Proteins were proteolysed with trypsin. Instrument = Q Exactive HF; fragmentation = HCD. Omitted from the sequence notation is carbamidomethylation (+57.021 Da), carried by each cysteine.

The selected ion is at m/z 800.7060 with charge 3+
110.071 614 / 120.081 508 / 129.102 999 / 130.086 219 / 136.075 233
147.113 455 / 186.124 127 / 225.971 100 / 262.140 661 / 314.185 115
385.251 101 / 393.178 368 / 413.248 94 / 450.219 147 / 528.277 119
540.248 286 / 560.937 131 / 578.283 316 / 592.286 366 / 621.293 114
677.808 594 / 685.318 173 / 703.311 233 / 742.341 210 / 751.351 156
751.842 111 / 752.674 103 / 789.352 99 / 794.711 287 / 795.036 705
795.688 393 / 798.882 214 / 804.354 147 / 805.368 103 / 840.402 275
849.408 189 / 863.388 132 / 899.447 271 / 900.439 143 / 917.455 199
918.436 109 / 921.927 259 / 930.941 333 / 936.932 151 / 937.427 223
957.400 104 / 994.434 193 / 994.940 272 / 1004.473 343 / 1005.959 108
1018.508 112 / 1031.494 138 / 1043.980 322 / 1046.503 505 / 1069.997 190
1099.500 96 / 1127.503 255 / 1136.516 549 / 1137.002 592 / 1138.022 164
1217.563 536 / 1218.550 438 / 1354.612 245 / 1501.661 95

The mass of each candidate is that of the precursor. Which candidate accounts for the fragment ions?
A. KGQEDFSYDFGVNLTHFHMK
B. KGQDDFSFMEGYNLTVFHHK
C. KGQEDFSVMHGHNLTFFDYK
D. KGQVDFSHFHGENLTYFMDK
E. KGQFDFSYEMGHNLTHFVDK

Option D: KGQVDFSHFHGENLTYFMDK.

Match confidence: confident
Matched peaks:
Imm-H: 110.071
Imm-F: 120.081
y1-H2O: 129.102
y1-NH3: 130.086
Imm-Y: 136.075
y1: 147.113
b2: 186.124
y2: 262.140
b3: 314.185
y3: 393.178
b4: 413.248
b8 2+: 450.219
b5: 528.277
y4: 540.248
b10 2+: 592.286
y11 2+: 677.808
b12 2+: 685.318
y5: 703.311
b13 2+: 742.341
y12 2+: 751.351
parent-H2O 3+: 794.711
parent-NH3 3+: 795.036
b14 2+: 798.882
y6: 804.354
b15-H2O 2+: 840.402
b15 2+: 849.408
y14 2+: 863.388
b8: 899.447
y7: 917.455
b16-H2O 2+: 921.927
b16 2+: 930.941
y15 2+: 936.932
y15 2+ M+1: 937.427
y16 2+: 994.434
y16 2+ M+1: 994.940
b17 2+: 1004.473
a9: 1018.508
y8: 1031.494
y17 2+: 1043.980
b9: 1046.503
b18 2+: 1069.997
y18-NH3 2+: 1099.500
b19 2+: 1127.503
y19 2+: 1136.516
y10: 1217.563
y11: 1354.612
y12: 1501.661